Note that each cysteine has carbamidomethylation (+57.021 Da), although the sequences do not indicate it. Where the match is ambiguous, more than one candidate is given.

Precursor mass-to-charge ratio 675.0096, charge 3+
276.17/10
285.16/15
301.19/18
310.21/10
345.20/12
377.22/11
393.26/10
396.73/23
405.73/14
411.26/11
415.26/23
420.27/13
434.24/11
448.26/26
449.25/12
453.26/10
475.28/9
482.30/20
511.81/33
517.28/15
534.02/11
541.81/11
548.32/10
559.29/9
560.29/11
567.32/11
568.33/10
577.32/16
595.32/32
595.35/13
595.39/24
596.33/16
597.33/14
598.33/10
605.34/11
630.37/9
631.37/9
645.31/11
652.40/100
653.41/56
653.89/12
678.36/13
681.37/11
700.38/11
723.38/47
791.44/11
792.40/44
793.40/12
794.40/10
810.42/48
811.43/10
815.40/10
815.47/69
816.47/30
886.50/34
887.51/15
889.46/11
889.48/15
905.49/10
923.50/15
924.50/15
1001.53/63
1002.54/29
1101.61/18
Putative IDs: {"FTQAFQSIVDAYGIATYK": 0.99}
PTMs: none; Calculated mass: 2022.0098 Da; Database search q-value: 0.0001; Source protein: V-type proton ATPase subunit a, Golgi isoform (STV1, P37296); Protein's organism: Saccharomyces cerevisiae; Measured neutral mass: 2022.007 Da; Order taken from the database: F1-Q3, F5-Q6, Y17-K18
Ions assigned: 310.21 y2 | 377.22 b3 | 393.26 y3-H2O | 411.26 y3 | 420.27 a4 | 448.26 b4 | 482.30 y4 | 511.81 b9++ | 567.32 a5 | 577.32 b5-H2O or y5-H2O | 595.39 y5 | 652.40 y6 | 653.41 y6 M+1 | 723.38 b6 | 792.40 b7-H2O | 810.42 b7 | 811.43 b7 M+1 | 815.47 y7 | 816.47 y7 M+1 | 886.50 y8 | 887.51 y8 M+1 | 905.49 b8-H2O | 923.50 b8 | 1001.53 y9 | 1002.54 y9 M+1

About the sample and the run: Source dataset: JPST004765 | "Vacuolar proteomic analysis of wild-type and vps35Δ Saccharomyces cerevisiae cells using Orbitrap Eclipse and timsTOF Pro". This sample is of Saccharomyces cerevisiae origin. Experimental condition: strain: BY4741; material: isolated vacuoles; genotype: vps35 deletion; time: stationary phase. Proteins were subjected to digestion with trypsin. Low-resolution MS/MS; allow 0.5 m/z on fragment masses.